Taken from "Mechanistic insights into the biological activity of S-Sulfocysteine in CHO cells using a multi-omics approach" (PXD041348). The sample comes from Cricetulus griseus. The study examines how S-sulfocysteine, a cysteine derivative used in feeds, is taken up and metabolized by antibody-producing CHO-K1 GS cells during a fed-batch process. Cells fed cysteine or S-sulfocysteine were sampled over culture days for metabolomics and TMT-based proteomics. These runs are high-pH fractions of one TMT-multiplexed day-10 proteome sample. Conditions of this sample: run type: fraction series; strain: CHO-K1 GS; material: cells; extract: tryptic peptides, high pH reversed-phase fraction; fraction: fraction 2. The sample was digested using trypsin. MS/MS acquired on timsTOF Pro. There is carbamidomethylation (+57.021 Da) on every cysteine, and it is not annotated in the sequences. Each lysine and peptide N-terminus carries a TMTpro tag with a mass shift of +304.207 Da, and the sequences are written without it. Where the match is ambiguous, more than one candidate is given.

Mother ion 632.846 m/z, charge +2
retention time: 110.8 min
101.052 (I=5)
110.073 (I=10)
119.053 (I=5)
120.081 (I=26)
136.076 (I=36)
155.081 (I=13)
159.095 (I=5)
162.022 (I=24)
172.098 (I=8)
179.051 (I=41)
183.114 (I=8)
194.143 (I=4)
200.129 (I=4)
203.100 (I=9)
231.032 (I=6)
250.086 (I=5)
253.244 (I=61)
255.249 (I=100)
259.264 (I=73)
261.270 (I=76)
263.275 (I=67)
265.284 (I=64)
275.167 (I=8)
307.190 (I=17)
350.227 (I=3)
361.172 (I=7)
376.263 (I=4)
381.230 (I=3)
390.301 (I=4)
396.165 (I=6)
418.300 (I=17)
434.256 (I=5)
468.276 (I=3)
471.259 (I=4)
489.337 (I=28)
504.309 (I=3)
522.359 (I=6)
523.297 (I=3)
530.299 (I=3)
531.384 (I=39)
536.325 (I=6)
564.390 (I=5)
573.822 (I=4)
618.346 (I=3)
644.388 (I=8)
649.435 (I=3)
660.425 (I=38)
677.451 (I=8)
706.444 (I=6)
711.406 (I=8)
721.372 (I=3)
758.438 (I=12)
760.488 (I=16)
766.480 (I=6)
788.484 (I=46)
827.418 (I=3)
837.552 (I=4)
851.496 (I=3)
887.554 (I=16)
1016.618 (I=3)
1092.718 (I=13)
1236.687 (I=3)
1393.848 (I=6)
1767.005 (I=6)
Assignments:
y1: 179.051
y2: 250.086
a1: 390.301
b1: 418.300
b2: 531.384
b3: 660.425
a4: 760.488
b4: 788.484
b5: 887.554
Best hit: LLEQVQAC, very high, 99%
Modifications: only the fixed ones; Cleavages seen: 7 of 7; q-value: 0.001; Specificity: one end was not made by the enzyme; Order not shown by the fragments: none